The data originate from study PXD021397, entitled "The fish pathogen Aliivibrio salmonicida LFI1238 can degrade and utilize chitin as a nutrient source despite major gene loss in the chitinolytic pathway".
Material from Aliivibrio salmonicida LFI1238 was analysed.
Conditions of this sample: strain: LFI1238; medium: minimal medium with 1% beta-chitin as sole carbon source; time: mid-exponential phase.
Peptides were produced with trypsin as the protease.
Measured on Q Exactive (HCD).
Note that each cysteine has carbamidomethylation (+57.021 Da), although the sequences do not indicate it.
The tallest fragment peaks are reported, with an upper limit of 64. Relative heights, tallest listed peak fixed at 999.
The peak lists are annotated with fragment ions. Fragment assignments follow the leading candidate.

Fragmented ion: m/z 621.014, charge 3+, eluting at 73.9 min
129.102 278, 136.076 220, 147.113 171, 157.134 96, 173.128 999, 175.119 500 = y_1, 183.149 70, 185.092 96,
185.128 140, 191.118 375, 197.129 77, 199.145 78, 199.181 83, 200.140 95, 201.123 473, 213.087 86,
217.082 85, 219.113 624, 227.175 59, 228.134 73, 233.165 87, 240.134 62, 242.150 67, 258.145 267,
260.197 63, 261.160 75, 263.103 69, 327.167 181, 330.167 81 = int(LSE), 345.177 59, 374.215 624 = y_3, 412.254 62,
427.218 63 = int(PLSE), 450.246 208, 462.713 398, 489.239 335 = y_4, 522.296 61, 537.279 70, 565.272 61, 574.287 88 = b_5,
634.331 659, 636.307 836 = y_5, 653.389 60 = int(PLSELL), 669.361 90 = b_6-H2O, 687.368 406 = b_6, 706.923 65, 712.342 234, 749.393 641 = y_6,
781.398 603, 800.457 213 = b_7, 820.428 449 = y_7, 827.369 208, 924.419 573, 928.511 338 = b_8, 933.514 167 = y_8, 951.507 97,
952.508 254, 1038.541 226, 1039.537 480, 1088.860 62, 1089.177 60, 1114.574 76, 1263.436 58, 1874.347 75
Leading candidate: FPLSELLQIAIFDAQR
Match confidence: 0.99
Alternatives: none in contention
Mods: none; Chemical formula: C87H137N21O24; Share of listed intensity explained: 34%; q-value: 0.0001; Taxon: Aliivibrio salmonicida; Order not shown by the fragments: F1-E5, A14-Q15